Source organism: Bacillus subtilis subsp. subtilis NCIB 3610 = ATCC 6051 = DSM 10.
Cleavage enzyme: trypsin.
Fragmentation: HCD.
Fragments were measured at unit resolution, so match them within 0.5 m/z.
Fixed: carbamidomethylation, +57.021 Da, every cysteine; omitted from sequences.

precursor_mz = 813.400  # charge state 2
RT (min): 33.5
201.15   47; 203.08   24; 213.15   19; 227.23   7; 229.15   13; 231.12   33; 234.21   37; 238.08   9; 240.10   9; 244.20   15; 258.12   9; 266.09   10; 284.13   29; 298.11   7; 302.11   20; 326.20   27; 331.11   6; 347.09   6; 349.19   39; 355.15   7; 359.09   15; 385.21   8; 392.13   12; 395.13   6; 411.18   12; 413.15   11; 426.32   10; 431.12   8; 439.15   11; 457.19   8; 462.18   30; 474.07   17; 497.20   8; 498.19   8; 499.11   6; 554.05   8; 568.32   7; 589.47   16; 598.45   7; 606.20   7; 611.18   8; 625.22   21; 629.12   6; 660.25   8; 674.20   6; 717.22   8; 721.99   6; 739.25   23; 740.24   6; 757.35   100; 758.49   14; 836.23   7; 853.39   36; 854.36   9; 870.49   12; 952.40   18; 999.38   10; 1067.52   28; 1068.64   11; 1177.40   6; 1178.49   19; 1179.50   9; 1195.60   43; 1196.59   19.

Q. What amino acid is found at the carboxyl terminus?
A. That is lysine (K).

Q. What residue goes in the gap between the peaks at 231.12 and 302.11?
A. Subtraction gives 70.99, which matches the residue mass of alanine (A) (71.04).

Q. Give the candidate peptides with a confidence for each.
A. ETAEPVELPPTDAEK
Reliability: 99%

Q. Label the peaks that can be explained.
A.
m/z 203.08: a2
m/z 213.15: b2-18
m/z 231.12: b2
m/z 258.12: y2-18
m/z 284.13: b3-18
m/z 302.11: b3
m/z 347.09: y3
m/z 413.15: b4-18
m/z 431.12: b4
m/z 462.18: y4
m/z 589.47: y11-18^2
m/z 598.45: y11^2
m/z 660.25: y6
m/z 757.35: y7
m/z 758.49: y7 13C
m/z 853.39: y8-17
m/z 854.36: y8-17 13C
m/z 870.49: y8
m/z 999.38: y9
m/z 1195.60: y11
m/z 1196.59: y11 13C

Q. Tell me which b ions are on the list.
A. b2, b3 and b4.

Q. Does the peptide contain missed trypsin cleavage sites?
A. It has none.

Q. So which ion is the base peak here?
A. m/z 757.35 is y7: the last 7 residues (PPTDAEK), charge 1+.